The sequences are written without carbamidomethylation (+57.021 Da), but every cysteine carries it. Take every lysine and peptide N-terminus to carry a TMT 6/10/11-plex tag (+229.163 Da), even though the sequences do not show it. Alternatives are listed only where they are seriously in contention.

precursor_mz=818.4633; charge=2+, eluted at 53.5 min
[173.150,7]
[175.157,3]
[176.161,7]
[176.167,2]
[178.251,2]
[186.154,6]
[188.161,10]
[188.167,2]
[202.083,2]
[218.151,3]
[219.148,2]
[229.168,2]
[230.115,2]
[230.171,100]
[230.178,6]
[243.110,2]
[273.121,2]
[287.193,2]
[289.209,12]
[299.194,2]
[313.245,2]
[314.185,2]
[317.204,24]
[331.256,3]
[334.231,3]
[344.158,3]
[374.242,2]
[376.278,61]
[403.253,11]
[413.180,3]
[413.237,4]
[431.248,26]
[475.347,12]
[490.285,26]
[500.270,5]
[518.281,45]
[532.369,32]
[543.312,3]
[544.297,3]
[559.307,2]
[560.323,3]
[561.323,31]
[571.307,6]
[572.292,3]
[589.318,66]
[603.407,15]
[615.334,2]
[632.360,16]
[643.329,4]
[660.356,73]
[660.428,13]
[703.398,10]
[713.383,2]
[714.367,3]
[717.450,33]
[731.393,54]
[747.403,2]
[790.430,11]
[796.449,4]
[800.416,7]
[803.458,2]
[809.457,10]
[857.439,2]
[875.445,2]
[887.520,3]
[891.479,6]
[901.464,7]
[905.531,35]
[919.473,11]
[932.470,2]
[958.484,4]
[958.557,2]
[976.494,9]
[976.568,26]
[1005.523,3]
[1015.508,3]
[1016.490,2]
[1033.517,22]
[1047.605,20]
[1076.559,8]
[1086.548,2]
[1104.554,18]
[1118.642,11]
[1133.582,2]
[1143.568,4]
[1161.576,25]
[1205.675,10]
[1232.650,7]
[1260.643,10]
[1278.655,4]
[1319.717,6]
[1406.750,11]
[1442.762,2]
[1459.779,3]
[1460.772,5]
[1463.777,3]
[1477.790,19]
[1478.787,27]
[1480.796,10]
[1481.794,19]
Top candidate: SNSAAASTGGAGVK
Chance of being right: 0.99
Lower-ranked matches: none
Modified residues: only the fixed ones
Theoretical neutral mass: 1634.8993 Da
Mass error: +7.8 ppm
Bond coverage: 12 of 13
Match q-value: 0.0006
Taxon: Desulfitobacterium hafniense
Stretches of unproven order: S7-T8
Identified fragments: 376.278 y1 +K; 475.347 y2 +V; 532.369 y3 +G; 603.407 y4 +A; 660.428 y5 +G; 717.450 y6 +G; 905.531 y8 +ST; 976.568 y9 +A; 1047.605 y10 +A; 1118.642 y11 +A; 1205.675 y12 +S; 1319.717 y13 +N; 317.204 b1 +S; 431.248 b2 +N; 518.281 b3 +S; 589.318 b4 +A; 660.356 b5 +A; 731.393 b6 +A; 919.473 b8 +ST; 976.494 b9 +G; 1033.517 b10 +G; 1104.554 b11 +A; 1161.576 b12 +G; 1260.643 b13 +V; 887.520 y8-H2O; 958.557 y9-H2O; 413.237 b2-H2O; 500.270 b3-H2O; 571.307 b4-H2O; 572.292 b4-NH3; 643.329 b5-NH3; 713.383 b6-H2O; 714.367 b6-NH3; 800.416 b7-H2O; 901.464 b8-H2O; 958.484 b9-H2O; 1015.508 b10-H2O; 1016.490 b10-NH3; 1086.548 b11-H2O; 1143.568 b12-H2O; 289.209 a1; 403.253 a2; 490.285 a3; 561.323 a4; 632.360 a5; 703.398 a6; 891.479 a8; 1005.523 a10; 1076.559 a11; 1133.582 a12; 1232.650 a13; 809.457 precursor-H2O++; 202.083 int(NS); 230.115 int(SAA); 243.110 int(GGAG); 273.121 int(NSA); 344.158 int(NSAA); 230.171 intact tag

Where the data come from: The material is from Desulfitobacterium hafniense DCB-2. Sample conditions: strain: DCB-2; material: cells; extract: OFF-Gel peptide fraction; fraction: 12. Protease: trypsin. Tandem mass spectra were obtained on Orbitrap Fusion Lumos by means of HCD fragmentation.